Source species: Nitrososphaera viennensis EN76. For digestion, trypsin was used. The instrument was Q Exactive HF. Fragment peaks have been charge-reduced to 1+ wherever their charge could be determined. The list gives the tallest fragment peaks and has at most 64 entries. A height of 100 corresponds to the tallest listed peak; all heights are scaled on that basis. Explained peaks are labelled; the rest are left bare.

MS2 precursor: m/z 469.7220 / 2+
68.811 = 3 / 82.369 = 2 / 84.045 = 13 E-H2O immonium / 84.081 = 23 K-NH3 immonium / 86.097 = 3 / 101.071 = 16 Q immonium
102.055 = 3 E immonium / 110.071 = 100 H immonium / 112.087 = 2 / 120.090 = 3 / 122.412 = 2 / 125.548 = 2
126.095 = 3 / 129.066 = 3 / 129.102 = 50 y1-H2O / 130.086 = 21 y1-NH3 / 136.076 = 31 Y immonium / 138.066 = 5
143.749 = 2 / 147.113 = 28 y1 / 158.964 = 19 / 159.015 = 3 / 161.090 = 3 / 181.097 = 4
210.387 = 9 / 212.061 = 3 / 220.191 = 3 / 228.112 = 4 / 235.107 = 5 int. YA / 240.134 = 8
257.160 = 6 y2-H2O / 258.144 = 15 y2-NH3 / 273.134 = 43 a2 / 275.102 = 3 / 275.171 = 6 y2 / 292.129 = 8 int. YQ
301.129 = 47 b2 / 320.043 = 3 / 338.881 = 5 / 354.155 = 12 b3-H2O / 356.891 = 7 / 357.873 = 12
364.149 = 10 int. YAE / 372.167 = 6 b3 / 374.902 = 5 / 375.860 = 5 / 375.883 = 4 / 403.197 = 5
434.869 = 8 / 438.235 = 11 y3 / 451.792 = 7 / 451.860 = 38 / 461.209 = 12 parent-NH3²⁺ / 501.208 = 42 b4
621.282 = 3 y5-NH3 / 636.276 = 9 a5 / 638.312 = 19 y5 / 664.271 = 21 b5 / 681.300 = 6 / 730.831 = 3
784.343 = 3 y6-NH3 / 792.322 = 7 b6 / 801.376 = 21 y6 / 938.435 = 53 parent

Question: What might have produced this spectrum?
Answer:
  HYAEYQK [0.99]

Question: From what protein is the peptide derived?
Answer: Uncharacterized protein (NVIE_021950, A0A060HSM8), residues 108 to 114.

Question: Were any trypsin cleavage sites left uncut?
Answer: Missed cleavages: none.